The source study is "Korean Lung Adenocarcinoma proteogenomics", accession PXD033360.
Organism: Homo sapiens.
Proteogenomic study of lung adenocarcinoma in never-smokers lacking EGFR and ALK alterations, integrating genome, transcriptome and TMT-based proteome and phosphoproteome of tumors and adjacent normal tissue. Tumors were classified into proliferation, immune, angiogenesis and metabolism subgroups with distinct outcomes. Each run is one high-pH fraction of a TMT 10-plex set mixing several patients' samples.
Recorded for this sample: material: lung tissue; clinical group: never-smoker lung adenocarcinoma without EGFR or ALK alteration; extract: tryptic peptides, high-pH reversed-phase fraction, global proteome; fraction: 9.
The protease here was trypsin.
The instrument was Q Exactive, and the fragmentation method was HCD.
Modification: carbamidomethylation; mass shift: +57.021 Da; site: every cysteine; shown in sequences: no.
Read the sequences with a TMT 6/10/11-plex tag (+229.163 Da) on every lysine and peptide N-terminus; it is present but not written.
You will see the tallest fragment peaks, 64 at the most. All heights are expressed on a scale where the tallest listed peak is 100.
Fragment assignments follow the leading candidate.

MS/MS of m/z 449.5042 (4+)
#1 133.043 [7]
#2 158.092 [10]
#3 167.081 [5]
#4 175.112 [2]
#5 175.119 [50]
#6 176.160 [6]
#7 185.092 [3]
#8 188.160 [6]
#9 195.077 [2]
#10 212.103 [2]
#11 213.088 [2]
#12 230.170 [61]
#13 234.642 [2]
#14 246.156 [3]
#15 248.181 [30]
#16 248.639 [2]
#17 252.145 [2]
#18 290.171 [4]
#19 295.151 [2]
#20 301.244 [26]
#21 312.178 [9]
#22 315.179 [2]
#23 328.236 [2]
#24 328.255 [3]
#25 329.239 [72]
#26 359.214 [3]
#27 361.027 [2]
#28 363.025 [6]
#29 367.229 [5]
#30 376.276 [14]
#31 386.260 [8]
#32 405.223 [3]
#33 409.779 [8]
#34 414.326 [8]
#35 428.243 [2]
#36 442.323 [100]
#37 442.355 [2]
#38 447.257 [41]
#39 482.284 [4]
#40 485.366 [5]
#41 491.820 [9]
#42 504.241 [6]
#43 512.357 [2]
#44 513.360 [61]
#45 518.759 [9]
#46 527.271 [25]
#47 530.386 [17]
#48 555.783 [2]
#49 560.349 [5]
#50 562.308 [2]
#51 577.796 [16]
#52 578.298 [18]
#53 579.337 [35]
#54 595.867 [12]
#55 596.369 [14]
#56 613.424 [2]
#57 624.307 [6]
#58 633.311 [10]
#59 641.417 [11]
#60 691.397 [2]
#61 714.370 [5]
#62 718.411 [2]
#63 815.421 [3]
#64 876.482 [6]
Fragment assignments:
b2: 442.323
b1: 329.239
intact tag: 230.170
b3: 513.360
y1: 175.119
y8++: 447.257
y5: 579.337
a1: 301.244
y9++: 527.271
y10++ 13C: 578.298
y10++: 577.796
b4: 641.417
y11-NH3++: 633.311
y1-NH3: 158.092
y9-NH3++: 518.759
y2: 312.178
a2: 414.326
C(cam) immonium: 133.043
y8-NH3: 876.482
a3: 485.366
y4: 482.284
y5++: 290.171
internal-PGLH: 405.223
y6-NH3: 718.411
y2-NH3: 295.151
a4: 613.424
y5-NH3: 562.308
internal-GTR: 315.179
Possible peptides:
1. VLAQTCGTRPGLHR, very high
PTMs: only the fixed ones; Chemical formula: C73[13C]4H132N25[15N]O21S; Mass error: -0.5 ppm; Bond coverage: 10 of 13; From protein: IgGFc-binding protein (FCGBP, Q9Y6R7); Organism: Homo sapiens; Precursor neutral mass: 1793.988 Da